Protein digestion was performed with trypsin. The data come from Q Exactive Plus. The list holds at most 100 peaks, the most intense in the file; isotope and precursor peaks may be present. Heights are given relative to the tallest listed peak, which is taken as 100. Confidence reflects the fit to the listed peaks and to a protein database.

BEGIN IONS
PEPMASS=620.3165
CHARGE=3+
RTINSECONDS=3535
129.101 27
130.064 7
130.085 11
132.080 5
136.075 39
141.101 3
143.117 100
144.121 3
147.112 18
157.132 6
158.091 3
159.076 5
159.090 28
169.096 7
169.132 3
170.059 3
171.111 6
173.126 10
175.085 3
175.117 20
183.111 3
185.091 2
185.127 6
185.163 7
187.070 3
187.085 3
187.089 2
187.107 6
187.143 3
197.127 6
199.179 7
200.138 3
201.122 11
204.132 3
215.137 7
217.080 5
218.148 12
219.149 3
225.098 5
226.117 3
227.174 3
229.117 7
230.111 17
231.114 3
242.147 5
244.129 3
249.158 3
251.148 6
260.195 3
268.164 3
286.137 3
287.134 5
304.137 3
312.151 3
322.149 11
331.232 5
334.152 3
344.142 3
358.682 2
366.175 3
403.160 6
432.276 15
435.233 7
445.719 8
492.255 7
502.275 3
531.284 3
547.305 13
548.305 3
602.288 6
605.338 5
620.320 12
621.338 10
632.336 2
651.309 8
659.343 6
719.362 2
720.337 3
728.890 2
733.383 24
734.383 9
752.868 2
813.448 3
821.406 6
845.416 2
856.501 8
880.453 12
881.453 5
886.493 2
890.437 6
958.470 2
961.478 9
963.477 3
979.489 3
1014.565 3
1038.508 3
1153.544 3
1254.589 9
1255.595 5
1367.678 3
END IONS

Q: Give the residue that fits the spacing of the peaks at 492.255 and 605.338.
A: Spacing 113.083 -> leucine or isoleucine (L/I), residue mass 113.084.

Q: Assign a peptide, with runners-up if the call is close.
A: (+57.02)-IPSHLTDSAFWDTLAK
Assignment confidence: 85%

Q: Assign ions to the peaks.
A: 143.117: a1+; 159.090: imm. W; 129.101: y1-H2O+; 733.383: y6+; 147.112: y1+; 432.276: y4+; 547.305: y5+; 880.453: y7+; 218.148: y2+; 130.085: y1-NH3+; 201.122: y2-NH3+; 322.149: internal PSH; 734.383: y6+ 13C; 1254.589: y11+; 961.478: b9-H2O+; 651.309: internal PSHLTD; 445.719: b8-H2O++; 215.137: internal LT; 435.233: internal PSHL; 492.255: b4+; 251.148: internal HL; 821.406: b7+; 197.127: internal LT-H2O; 185.127: internal LA; 403.160: internal WDT; 890.437: b8-H2O+; 171.111: b1+; 157.132: internal LA-CO; 331.232: y3+; 159.076: internal SA; 225.098: internal SH; 1255.595: y11+ 13C; 881.453: y7+ 13C; 217.080: internal TD; 605.338: b5+; 334.152: internal FW; 979.489: b9+; 187.143: internal LT-CO; 200.138: y2-H2O+; 548.305: y5+ 13C; 1367.678: y12+; 268.164: b2+; 1153.544: y10+; 144.121: a1+ 13C; 304.137: internal PSH-H2O; 1038.508: y9+; 752.868: y13++; 185.091: internal PS; 358.682: y6-NH3++

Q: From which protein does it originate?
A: Uncharacterized protein (PTTT1_LOCUS10079, A0A8J9X474), residues 63 to 78.

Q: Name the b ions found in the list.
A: b1, b2, b4, b5, b7 and b9.

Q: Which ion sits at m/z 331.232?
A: What appears at m/z 331.232 is y3+, namely the last 3 residues (LAK), charge 1+.